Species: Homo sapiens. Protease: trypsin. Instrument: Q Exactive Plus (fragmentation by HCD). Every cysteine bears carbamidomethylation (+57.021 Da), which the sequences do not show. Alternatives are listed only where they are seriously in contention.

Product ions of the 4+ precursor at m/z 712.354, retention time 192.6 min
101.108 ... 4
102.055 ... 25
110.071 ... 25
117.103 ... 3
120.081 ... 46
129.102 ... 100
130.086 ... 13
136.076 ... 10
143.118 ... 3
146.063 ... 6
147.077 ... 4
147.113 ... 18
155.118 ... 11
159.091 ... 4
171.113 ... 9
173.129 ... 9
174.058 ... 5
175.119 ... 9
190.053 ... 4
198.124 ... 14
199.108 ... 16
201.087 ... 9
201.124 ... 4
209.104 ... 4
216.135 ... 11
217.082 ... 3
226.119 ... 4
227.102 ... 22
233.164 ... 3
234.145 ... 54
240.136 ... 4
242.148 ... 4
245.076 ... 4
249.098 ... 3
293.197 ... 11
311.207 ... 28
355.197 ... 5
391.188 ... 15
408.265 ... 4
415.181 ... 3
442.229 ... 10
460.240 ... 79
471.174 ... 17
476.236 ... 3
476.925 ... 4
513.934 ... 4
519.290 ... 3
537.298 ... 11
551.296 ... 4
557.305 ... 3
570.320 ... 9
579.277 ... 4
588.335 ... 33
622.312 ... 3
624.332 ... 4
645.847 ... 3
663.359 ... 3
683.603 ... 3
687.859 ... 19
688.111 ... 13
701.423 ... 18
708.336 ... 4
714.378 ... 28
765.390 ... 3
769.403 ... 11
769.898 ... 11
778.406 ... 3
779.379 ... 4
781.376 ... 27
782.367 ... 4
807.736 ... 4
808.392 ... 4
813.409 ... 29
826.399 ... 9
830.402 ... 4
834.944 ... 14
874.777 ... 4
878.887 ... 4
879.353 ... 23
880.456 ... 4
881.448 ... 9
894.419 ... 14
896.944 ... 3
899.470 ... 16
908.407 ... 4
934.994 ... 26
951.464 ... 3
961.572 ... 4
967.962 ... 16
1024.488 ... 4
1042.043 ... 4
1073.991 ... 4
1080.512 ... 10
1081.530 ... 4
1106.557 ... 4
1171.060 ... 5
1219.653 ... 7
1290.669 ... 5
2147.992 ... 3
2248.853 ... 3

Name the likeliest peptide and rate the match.
* KS[+79.9663]LPEEDVAEIQHAEEFLIKPESK (0.99)

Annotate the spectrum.
101.11 -> a(1), 102.06 -> Imm-E, 110.07 -> Imm-H, 120.08 -> Imm-F, 129.10 -> y(1)-H2O, 130.09 -> y(1)-NH3, 143.12 -> internal VA-CO, 147.11 -> y(1), 171.11 -> internal VA, 198.12 -> b(2)-H3PO4, 199.11 -> internal PE-CO, 201.09 -> internal AE, 209.10 -> internal HA, 216.14 -> y(2)-H2O, 217.08 -> internal ES, 227.10 -> internal PE, 234.15 -> y(2), 242.15 -> internal IQ, 245.08 -> internal ED, 311.21 -> b(3)-H3PO4, 355.20 -> internal KPE, 391.19 -> b(7)-H3PO4 2+, 408.27 -> b(4)-H3PO4, 415.18 -> internal EDVA, 442.23 -> y(4)-H2O, 460.24 -> y(4), 471.17 -> internal PEED, 476.24 -> b(9)-H3PO4 2+, 537.30 -> b(5)-H3PO4, 570.32 -> y(5)-H2O, 588.34 -> y(5), 645.85 -> y(11) 2+, 687.86 -> precursor-H3PO4 4+, 688.11 -> precursor-H3PO4 4+ iso1, 701.42 -> y(6), 714.38 -> y(12) 2+, 765.39 -> b(14)-H3PO4 2+, 769.40 -> y(13)-H2O 2+, 769.90 -> y(13)-NH3 2+, 778.41 -> y(13) 2+, 781.38 -> b(7)-H3PO4, 813.41 -> y(21) 3+, 834.94 -> y(14) 2+, 878.89 -> b(15) 2+, 879.35 -> b(7), 894.42 -> b(16)-H3PO4 2+, 899.47 -> y(15) 2+, 934.99 -> y(16) 2+, 951.46 -> b(9)-H3PO4, 961.57 -> y(8), 967.96 -> b(17)-H3PO4 2+, 1024.49 -> b(18)-H3PO4 2+, 1042.04 -> y(18) 2+, 1080.51 -> b(10)-H3PO4, 1106.56 -> y(19) 2+, 1171.06 -> y(20) 2+, 1219.65 -> y(10), 1290.67 -> y(11)

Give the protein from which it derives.
H/ACA ribonucleoprotein complex subunit DKC1 (DKC1, O60832), residues 20 to 43.

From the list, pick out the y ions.
y1, y2, y4, y5, y6, y8, y10, y11, y12, y13, y14, y15, y16, y18, y19, y20 and y21.